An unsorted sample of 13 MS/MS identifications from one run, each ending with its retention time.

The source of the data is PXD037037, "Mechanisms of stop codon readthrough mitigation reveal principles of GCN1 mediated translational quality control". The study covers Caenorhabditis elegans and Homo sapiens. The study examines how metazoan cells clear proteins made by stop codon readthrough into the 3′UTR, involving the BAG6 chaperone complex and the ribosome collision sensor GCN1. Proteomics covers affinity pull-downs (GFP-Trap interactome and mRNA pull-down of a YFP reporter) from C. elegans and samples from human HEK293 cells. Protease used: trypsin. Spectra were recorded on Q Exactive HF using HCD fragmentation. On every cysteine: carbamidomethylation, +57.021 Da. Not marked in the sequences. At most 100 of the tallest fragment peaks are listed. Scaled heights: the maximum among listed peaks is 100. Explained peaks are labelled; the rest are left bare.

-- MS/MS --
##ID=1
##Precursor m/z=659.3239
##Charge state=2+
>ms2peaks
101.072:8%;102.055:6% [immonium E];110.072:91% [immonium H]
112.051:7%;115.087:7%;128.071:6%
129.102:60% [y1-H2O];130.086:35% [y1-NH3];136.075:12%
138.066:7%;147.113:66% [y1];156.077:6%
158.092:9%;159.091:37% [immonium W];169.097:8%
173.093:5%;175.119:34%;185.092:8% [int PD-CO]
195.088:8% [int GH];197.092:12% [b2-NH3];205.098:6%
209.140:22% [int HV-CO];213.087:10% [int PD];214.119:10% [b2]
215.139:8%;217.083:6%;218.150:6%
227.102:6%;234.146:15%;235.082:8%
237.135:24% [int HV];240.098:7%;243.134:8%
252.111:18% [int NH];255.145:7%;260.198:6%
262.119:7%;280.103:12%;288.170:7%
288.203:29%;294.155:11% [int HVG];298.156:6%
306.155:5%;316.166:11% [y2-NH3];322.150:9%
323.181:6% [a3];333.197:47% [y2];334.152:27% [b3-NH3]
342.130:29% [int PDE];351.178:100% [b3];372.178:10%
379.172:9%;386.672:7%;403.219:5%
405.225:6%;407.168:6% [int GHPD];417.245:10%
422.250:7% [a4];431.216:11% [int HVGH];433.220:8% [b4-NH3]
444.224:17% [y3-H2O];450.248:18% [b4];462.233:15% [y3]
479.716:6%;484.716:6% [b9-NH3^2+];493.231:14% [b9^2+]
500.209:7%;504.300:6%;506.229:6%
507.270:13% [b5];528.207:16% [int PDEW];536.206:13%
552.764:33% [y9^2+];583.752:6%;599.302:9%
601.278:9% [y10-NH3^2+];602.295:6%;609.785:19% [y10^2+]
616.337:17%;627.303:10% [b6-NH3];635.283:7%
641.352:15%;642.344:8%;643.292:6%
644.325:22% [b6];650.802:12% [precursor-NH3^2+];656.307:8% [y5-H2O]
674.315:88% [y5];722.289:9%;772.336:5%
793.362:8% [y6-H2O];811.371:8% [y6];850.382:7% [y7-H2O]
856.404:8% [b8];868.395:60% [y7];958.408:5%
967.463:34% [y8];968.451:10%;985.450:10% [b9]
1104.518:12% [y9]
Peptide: VNHVGHPDEWK [firm, 99%]
Retention time: 24.8 min

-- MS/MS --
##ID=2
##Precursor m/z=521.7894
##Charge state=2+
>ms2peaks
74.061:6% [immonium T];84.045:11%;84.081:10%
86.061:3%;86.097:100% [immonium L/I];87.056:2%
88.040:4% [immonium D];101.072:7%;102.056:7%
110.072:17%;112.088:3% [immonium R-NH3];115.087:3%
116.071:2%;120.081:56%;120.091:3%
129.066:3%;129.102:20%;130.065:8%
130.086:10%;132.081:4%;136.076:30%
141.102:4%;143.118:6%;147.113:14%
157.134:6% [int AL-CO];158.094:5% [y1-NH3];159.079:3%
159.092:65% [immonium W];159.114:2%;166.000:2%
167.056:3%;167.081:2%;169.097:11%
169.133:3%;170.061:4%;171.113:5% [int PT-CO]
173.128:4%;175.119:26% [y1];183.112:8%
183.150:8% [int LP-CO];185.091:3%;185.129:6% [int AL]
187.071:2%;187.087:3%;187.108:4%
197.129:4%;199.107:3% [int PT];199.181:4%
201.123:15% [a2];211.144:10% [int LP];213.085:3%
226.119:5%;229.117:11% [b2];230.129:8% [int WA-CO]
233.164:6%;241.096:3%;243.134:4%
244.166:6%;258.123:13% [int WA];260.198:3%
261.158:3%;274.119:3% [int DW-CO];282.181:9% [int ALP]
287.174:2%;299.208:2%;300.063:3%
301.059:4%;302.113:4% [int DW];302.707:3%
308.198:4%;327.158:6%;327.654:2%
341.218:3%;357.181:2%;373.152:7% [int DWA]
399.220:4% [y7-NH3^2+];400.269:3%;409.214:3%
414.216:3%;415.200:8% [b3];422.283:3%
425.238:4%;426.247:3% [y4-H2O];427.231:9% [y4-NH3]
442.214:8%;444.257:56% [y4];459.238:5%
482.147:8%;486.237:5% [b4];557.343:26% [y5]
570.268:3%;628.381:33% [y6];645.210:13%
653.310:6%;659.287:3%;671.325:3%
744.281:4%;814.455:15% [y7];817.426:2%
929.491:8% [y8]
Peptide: LDWALPTAR [firm, 99%]
Retention time: 115.9 min

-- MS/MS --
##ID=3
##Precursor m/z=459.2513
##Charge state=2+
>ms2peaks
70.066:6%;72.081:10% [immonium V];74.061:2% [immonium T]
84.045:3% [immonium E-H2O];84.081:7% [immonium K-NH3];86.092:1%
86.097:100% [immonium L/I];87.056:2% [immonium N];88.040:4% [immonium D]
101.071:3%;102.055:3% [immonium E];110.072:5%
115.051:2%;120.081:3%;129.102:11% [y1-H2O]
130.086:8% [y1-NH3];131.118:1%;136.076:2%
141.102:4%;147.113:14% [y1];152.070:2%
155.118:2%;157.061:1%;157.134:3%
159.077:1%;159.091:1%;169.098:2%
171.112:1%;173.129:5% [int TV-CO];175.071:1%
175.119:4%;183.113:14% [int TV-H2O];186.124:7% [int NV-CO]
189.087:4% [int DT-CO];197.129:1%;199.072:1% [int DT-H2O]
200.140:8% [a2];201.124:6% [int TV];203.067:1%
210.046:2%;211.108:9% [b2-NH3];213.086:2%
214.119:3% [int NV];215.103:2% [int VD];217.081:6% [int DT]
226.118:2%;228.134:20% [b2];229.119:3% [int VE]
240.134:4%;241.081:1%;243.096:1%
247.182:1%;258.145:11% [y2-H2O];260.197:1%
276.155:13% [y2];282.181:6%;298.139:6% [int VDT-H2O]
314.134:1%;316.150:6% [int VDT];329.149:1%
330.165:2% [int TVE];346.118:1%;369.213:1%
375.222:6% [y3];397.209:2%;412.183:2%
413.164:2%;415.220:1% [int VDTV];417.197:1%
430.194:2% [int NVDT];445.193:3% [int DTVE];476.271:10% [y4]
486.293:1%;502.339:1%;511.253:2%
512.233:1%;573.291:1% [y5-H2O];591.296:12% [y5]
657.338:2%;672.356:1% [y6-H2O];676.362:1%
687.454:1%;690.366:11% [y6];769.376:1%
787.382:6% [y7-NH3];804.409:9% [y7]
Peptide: LNVDTVEK [firm, 99%]
Retention time: 43.6 min

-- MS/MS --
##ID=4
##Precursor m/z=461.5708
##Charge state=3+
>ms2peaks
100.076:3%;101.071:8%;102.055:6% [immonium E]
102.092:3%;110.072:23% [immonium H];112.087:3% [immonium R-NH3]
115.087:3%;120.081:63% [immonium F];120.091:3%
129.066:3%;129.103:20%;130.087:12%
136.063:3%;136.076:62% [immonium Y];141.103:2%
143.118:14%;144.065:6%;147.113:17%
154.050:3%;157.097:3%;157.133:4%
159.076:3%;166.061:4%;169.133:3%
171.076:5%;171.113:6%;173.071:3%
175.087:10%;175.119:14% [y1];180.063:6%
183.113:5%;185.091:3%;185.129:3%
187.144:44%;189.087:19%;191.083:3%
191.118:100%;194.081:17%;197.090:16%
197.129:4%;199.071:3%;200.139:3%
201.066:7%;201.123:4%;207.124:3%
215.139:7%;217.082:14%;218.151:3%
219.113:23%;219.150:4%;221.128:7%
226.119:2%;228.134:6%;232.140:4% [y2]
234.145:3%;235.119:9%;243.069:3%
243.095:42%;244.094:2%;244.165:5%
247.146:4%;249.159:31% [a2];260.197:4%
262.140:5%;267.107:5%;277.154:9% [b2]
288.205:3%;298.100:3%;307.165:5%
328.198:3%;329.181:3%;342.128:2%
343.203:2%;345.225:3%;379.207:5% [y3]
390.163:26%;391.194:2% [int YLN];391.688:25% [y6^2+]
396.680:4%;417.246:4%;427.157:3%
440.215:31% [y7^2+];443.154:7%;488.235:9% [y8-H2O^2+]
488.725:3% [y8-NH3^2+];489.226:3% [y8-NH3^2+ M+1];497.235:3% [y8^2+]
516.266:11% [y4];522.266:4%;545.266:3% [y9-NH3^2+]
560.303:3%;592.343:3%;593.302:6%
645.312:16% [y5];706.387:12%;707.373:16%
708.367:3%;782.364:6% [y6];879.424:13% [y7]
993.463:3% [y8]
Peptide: LYLNPHEHFGR [firm, 99%]
Retention time: 61.7 min

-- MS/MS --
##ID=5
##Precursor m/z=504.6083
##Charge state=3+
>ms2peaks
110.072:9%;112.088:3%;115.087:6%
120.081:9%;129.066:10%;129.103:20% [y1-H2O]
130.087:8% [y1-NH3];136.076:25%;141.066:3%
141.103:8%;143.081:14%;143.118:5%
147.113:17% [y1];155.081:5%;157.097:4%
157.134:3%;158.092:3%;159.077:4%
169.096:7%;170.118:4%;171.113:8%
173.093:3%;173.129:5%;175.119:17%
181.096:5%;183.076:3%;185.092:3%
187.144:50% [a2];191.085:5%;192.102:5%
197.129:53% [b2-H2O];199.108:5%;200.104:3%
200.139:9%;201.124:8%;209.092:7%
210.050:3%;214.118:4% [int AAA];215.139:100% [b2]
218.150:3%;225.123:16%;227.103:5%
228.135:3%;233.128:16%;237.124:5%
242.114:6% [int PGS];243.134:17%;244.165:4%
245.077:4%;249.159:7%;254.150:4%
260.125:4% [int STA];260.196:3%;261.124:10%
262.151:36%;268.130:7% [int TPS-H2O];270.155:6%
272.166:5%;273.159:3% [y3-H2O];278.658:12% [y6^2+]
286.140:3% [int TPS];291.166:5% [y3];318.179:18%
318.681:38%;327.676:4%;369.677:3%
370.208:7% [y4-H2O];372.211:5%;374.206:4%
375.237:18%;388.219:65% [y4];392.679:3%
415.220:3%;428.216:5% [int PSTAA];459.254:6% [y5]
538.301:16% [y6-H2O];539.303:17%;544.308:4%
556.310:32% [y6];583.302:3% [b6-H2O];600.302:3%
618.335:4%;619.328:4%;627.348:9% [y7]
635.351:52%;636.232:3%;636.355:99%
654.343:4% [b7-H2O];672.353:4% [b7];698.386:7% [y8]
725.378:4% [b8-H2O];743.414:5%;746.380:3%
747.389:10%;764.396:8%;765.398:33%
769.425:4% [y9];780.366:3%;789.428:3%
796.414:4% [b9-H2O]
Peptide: TITPSTAAAAAPAPGSK [firm, 99%]
Retention time: 63.6 min

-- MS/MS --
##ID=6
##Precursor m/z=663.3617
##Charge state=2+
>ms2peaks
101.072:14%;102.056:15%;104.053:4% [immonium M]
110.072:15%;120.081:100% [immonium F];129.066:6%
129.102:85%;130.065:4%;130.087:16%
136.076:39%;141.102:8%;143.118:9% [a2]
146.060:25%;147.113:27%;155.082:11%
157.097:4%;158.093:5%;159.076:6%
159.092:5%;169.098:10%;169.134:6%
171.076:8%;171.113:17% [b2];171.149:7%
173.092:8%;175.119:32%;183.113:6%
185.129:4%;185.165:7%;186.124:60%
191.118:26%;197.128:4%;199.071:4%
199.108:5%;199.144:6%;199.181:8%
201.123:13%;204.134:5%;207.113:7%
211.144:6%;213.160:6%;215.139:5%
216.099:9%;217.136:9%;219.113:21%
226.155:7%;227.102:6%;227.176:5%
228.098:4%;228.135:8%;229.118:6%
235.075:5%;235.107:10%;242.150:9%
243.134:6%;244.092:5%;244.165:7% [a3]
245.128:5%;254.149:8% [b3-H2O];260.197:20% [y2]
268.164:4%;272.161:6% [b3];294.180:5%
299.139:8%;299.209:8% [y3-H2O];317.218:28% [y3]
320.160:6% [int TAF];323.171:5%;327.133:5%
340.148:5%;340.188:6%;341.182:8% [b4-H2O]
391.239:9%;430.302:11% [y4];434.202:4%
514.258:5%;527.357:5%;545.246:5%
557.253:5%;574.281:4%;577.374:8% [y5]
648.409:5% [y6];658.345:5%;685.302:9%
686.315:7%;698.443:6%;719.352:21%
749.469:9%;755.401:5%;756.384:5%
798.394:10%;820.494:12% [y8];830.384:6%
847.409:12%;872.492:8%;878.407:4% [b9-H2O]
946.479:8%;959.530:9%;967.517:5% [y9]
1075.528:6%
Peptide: LGTSM(+15.99)ATAFLGKI [firm, 99%]
Retention time: 130.8 min

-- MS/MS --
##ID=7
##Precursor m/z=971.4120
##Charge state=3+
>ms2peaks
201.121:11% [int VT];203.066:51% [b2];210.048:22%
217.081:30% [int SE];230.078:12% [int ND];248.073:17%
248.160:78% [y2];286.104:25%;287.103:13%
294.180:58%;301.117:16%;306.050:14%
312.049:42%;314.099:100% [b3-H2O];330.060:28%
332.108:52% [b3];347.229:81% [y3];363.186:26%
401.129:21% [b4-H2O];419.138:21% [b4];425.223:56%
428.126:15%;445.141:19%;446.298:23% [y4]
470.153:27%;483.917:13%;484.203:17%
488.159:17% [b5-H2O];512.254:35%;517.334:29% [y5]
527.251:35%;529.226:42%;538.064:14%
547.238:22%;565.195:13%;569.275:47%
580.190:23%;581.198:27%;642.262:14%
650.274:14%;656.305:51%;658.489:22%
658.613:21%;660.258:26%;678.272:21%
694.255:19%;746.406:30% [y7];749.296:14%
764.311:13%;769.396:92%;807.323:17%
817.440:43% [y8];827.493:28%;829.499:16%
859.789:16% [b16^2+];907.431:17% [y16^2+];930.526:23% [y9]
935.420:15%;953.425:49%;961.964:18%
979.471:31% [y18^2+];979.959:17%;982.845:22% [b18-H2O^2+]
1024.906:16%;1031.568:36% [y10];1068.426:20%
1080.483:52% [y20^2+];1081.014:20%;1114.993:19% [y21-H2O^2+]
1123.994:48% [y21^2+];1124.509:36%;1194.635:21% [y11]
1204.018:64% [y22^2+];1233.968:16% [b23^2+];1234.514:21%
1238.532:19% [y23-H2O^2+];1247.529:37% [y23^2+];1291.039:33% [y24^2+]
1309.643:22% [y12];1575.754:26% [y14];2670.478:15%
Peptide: DSESSCSSDGSHTHEDYTLANDAVVTK [firm, 99%]
Retention time: 65.7 min

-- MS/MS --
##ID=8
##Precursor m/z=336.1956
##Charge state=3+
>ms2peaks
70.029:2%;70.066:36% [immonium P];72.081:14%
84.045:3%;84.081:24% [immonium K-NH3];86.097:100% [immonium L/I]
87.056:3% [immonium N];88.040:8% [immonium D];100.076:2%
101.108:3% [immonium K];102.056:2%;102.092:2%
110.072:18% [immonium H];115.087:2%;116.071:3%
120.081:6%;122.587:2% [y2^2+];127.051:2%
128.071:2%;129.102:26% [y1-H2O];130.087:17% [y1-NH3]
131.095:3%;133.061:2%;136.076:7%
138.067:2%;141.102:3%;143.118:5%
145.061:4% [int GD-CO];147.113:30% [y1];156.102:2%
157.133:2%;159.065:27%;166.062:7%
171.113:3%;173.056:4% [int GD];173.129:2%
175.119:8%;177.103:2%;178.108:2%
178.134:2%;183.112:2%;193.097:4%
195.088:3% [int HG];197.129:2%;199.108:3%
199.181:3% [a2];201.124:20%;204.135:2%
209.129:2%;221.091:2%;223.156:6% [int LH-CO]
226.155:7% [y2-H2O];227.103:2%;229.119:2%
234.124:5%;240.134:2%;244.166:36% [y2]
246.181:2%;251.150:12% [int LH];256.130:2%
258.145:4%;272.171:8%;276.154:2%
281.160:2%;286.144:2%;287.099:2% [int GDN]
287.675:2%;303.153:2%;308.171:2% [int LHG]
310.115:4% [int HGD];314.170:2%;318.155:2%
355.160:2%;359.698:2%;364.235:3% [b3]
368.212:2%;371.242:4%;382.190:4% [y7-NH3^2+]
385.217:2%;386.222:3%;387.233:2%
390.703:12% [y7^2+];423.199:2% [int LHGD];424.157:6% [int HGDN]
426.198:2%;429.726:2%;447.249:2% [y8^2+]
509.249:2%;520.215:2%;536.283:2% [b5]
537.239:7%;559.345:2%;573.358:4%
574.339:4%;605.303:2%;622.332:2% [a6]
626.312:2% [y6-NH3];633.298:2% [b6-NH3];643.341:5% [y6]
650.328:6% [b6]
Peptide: LLHGDNLPK [firm, 99%]
Retention time: 40.9 min

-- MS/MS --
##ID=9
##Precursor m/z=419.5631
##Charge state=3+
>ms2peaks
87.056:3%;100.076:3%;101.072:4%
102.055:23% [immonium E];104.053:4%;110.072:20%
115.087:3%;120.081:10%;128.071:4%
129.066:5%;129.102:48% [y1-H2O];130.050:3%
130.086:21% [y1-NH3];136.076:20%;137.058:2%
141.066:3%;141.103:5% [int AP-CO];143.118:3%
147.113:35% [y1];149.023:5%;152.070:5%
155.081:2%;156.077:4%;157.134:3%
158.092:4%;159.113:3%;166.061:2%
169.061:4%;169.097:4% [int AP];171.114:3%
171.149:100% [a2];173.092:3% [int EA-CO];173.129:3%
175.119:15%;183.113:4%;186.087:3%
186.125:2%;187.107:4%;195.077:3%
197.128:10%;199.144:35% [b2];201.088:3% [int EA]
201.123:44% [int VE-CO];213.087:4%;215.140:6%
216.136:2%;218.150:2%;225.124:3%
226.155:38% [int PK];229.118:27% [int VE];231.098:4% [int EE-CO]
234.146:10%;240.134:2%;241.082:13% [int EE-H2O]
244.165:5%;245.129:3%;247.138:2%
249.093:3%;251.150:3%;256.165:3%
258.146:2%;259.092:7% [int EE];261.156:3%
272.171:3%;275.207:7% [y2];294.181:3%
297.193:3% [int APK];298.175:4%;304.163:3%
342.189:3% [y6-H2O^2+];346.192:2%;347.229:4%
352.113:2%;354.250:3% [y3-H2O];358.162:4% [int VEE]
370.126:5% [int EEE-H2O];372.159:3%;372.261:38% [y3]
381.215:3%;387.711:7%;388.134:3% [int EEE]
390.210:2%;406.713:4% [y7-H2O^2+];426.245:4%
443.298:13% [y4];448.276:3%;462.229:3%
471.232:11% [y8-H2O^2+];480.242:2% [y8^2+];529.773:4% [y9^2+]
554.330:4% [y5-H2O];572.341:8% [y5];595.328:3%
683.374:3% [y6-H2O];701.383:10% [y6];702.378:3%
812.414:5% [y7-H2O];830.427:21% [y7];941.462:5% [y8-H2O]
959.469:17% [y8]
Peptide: VVVEEEEAPKK [firm, 99%]
Retention time: 28.1 min

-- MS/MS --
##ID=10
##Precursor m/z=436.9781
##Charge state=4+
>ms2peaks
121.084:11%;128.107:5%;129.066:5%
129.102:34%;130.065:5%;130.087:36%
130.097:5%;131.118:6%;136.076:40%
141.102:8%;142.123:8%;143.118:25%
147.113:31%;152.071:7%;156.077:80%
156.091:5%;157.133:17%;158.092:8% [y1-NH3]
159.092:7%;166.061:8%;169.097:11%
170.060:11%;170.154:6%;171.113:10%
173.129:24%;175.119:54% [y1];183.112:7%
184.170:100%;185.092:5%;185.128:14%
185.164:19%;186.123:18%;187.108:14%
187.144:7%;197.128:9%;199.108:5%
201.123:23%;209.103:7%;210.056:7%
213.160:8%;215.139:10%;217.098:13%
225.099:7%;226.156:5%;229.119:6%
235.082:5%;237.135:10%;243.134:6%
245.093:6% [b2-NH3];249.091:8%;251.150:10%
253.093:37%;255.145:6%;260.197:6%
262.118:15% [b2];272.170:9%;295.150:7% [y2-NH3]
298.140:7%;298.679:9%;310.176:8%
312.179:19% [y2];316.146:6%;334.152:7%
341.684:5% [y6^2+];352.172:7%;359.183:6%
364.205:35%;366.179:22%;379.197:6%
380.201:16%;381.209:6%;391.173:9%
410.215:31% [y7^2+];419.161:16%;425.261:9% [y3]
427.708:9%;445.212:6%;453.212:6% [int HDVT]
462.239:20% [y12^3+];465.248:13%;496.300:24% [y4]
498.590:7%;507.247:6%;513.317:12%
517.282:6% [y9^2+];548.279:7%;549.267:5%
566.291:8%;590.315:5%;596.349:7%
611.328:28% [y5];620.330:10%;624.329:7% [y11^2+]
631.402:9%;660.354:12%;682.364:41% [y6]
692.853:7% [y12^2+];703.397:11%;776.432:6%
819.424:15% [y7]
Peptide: FNVHDVTLHADAIHR [firm, 99%]
Retention time: 81.6 min

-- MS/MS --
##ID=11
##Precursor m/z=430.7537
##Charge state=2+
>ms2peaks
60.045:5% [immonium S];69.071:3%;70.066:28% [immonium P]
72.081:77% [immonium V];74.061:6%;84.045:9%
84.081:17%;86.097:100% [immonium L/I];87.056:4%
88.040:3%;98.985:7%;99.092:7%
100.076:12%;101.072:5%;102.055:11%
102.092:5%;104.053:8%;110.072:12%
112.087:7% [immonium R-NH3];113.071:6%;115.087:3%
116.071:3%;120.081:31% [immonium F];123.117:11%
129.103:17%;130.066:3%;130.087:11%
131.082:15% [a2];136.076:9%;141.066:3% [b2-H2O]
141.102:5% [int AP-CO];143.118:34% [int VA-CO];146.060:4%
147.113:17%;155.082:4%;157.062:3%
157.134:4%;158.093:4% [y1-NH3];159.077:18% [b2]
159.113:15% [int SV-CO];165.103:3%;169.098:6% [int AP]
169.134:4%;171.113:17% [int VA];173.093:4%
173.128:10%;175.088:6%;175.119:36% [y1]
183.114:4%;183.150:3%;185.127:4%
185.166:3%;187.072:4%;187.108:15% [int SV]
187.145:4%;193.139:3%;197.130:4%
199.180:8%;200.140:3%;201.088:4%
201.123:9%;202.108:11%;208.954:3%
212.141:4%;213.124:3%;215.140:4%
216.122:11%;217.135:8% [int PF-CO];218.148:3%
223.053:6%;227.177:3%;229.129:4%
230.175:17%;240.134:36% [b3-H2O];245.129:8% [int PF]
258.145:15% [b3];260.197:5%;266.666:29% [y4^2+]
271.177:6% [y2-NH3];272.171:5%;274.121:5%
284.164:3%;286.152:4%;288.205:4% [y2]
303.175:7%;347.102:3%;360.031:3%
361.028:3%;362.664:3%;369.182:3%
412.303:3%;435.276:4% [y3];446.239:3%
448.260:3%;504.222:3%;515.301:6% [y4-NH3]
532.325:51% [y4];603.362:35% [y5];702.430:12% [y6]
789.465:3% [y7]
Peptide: ASVAPFLR [firm, 99%]
Retention time: 86.5 min

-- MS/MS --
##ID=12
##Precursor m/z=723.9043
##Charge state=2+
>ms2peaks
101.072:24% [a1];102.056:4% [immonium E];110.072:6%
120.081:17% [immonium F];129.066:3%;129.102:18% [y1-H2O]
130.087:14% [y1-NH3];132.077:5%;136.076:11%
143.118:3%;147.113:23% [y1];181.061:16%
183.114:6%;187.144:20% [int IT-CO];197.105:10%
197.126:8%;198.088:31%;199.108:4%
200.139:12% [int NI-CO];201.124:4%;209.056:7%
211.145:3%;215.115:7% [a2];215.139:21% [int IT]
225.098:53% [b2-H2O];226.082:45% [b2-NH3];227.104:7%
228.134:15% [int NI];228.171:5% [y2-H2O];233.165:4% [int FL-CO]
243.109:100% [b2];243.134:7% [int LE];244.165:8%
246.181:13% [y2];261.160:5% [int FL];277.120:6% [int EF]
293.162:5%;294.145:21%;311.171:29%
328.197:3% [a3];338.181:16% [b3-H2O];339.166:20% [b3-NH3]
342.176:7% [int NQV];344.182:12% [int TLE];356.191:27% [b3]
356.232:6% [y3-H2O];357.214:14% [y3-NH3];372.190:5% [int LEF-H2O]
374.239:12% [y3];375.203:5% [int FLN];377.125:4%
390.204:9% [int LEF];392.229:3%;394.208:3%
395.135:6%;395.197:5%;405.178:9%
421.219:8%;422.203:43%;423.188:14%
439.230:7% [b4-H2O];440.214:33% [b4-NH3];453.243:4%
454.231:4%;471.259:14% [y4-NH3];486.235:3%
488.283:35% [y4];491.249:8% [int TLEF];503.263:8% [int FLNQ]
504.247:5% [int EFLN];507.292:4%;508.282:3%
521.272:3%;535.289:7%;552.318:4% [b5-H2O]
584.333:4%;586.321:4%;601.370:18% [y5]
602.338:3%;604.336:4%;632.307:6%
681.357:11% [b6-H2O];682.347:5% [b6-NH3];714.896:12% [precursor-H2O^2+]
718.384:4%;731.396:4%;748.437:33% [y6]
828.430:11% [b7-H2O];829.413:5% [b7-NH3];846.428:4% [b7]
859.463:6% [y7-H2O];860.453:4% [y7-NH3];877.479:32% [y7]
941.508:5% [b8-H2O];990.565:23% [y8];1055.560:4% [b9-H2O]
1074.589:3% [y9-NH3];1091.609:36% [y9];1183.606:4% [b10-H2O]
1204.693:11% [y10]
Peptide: QNITLEFLNQVK [firm, 99%]
Retention time: 140.7 min

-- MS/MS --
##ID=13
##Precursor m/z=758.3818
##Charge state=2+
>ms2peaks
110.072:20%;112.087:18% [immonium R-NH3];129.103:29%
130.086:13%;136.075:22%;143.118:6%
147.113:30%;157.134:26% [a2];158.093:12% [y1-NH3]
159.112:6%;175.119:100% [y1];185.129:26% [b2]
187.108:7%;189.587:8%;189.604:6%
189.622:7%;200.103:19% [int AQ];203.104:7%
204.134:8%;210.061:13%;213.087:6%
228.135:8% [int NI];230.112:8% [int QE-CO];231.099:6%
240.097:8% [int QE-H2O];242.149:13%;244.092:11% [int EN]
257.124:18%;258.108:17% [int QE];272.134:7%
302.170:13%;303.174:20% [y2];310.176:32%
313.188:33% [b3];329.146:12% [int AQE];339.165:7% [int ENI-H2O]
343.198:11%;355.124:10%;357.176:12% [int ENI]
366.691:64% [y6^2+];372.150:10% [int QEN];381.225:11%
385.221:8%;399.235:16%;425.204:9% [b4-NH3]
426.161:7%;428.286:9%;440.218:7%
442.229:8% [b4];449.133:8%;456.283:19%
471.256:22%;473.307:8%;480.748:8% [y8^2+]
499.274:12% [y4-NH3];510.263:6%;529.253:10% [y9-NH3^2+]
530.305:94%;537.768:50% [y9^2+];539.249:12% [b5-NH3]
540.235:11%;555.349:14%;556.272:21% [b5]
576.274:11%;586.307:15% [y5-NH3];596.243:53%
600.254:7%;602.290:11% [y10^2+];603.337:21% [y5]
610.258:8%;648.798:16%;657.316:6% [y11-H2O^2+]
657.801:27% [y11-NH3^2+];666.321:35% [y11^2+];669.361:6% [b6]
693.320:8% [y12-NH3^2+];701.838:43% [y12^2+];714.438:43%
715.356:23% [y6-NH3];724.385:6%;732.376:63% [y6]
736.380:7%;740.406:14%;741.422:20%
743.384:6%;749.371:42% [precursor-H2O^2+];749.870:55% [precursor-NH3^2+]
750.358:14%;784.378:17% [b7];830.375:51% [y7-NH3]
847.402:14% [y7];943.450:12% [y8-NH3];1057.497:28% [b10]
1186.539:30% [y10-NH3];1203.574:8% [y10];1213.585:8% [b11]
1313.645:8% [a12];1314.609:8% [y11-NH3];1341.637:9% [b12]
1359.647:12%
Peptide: IAQENIDESGRQR [firm, 99%]
Retention time: 25.8 min